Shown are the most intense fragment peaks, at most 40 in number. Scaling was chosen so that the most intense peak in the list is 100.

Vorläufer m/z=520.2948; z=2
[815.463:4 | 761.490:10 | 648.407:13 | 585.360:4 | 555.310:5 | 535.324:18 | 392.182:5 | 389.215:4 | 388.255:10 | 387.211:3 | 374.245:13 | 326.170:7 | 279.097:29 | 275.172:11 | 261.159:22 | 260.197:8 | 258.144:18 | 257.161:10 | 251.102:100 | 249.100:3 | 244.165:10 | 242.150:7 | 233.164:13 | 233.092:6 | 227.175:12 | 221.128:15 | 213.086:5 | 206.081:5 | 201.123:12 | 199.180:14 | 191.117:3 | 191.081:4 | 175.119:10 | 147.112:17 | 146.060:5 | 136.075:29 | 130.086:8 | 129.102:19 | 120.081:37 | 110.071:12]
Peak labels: y1 +K 147.112 | y2 +Q 275.172 | y3 +L 388.255 | y4 +F 535.324 | y5 +I 648.407 | y6 +L 761.490 | b2 +DY 279.097 | b3 +L 392.182 | y1-H2O 129.102 | y1-NH3 130.086 | y2-H2O 257.161 | y2-NH3 258.144 | a2 251.102 | int. LI-CO 199.180 | int. LI 227.175 | int. IF-CO 233.164 | int. LQ 242.150 | int. IF 261.159 | int. LIF 374.245 | int. FLQ 389.215 | imm(F) 120.081 | imm(Y) 136.075
Call: DYLIFLQK (0.99)
Mods: none
Elemental formula: C51H78N10O13
Monoisotopic mass: 1038.5750 Da
Matched intensity: 77%
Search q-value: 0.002
Neutral mass: 1038.575 Da
Residues whose order the peaks leave open: D1-Y2

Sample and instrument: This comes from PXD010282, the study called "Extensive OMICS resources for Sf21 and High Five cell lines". Species in the dataset: Spodoptera frugiperda and Trichoplusia ni. Digestion: trypsin. The software merged each recognised isotope cluster into one peak at charge 1.